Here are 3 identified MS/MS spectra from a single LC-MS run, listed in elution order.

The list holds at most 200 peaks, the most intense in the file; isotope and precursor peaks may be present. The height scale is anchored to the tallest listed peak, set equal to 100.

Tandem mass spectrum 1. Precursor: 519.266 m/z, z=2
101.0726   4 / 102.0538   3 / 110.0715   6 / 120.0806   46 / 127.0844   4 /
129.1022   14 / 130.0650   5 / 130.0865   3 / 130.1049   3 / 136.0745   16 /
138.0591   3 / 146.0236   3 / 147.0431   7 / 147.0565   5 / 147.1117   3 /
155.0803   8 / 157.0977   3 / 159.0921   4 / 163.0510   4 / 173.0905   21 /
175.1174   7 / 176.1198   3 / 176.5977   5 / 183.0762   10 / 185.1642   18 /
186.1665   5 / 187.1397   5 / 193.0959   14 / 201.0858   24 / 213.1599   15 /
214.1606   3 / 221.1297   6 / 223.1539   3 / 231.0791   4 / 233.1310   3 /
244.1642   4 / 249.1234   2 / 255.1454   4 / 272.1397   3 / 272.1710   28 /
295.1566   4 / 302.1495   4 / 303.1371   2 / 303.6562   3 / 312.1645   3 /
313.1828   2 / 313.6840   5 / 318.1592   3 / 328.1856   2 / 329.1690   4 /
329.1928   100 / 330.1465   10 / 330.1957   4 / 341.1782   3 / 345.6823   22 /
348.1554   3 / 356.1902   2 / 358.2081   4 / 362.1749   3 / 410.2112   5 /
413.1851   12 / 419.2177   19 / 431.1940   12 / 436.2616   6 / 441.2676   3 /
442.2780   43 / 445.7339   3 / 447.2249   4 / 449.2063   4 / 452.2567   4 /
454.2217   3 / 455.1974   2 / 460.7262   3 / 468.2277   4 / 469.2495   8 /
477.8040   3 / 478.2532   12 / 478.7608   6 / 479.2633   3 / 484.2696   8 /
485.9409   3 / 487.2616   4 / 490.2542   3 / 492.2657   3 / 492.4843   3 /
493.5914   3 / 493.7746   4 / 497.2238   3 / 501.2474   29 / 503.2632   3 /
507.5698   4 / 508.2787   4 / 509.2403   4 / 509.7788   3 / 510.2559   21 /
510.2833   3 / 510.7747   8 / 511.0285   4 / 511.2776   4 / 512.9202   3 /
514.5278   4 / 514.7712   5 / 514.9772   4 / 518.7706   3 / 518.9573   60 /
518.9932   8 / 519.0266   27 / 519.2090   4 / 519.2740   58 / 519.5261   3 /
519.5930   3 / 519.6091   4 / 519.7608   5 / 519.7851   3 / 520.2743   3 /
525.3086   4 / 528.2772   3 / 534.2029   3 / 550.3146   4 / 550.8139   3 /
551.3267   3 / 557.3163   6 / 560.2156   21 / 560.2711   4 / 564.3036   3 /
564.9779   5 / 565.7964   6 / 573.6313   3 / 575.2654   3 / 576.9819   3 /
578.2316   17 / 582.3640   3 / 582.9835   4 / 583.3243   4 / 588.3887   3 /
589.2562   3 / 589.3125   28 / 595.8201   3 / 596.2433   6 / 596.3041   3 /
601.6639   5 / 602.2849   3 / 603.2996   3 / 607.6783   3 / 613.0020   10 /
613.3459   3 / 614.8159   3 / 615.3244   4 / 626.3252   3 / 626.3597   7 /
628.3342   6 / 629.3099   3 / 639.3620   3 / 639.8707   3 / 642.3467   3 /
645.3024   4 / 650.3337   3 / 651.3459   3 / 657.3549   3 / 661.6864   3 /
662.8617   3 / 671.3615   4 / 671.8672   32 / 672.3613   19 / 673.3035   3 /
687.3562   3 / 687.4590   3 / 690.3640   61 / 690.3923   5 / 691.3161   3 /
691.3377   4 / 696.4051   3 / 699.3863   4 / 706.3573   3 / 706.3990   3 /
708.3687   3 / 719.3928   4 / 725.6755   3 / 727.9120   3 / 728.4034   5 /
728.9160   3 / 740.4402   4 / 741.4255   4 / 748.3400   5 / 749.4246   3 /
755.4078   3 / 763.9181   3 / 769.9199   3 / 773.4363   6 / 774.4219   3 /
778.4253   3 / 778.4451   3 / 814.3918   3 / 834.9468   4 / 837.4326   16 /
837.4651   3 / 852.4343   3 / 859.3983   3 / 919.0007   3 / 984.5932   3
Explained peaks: 175.12 y1 +R, 272.17 y2 +P, 329.19 y3 +G, 442.28 y4 +I, 589.31 y5 +M[+15.9949], 295.16 y5++, 690.36 y6 +T, 345.68 y6++, 837.43 y7 +F, 419.22 y7++, 201.09 b2 +EA, 348.16 b3 +F, 449.21 b4 +T, 596.24 b5 +M[+15.9949], 255.15 y2-NH3, 312.16 y3-NH3, 626.36 y6-CH4SO, 313.68 y6-CH4SO++, 410.21 y7-H2O++, 445.73 y8-H2O++, 183.08 b2-H2O, 330.15 b3-H2O, 431.19 b4-H2O, 578.23 b5-H2O, 691.32 b6-H2O, 748.34 b7-H2O, 102.05 a1, 173.09 a2, 487.26 prec-CH4SO++, 510.26 prec-H2O++, 155.08 GP internal, 221.13 FT-CO internal, 249.12 FT internal, 362.17 TM[+15.9949]I internal, 509.24 FTM[+15.9949]I internal, 120.08 imm(F), 330.20 y3 iso1
Suggested sequence: EAFTM[+15.9949]IGPR
How sure: 0.90
PTMs: oxidation on M5
Bond coverage: 7 of 8
Order taken from the database: E1-A2

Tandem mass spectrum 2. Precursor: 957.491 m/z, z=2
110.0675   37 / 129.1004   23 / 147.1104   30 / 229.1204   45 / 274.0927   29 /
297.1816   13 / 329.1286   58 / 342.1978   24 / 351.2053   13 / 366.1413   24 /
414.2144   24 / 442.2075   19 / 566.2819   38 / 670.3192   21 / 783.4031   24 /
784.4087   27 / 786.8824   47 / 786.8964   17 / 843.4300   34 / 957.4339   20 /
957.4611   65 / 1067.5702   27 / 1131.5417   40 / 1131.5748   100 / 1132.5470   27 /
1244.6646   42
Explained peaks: 1131.57 y10, 566.28 y10++, 1244.66 y11 +L, 786.88 y14++ +PAC[+57.0215], 843.43 y15++ +I, 229.12 b2 +EV, 342.20 b3 +I, 670.32 b6 +PAC[+57.0215], 783.40 b7 +L, 329.13 PAC[+57.0215] internal, 442.21 IPAC[+57.0215] internal
Suggested sequence: EVIPAC[+57.0215]LPPPNYM[+15.9949]VAAR
How sure: 0.90
PTMs: carbamidomethylation on C6 and oxidation on M13
Bond coverage: 4 of 16
Order taken from the database: E1-V2, P4-C6, P8-R17

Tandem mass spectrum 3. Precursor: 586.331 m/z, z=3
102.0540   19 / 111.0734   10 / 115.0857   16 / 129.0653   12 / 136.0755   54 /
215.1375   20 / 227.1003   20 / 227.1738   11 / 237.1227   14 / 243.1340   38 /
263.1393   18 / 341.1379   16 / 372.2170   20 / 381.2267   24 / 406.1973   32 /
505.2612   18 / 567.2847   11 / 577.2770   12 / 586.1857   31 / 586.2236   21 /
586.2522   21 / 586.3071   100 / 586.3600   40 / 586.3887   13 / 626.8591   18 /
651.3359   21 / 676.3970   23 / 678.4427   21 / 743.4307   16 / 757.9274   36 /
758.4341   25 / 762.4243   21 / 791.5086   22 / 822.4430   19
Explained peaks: 381.23 y3 +PHK, 678.44 y6 +VVV, 791.51 y7 +L, 626.86 y12++, 676.40 y13++ +V, 757.93 y14++ +Y, 822.44 y15++ +E, 243.13 b2 +LE, 406.20 b3 +Y, 505.26 b4 +V, 215.14 a2, 263.14 YV internal, 102.05 imm(E), 136.08 imm(Y), 758.43 y14++ iso1
Suggested sequence: LEYVGGISM[+15.9949]LVVVPHK
How sure: 0.90
PTMs: oxidation on M9
Bond coverage: 7 of 15
Order taken from the database: G5-M9, P14-K16

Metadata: Proteolysis: trypsin. Ions fragmented via HCD.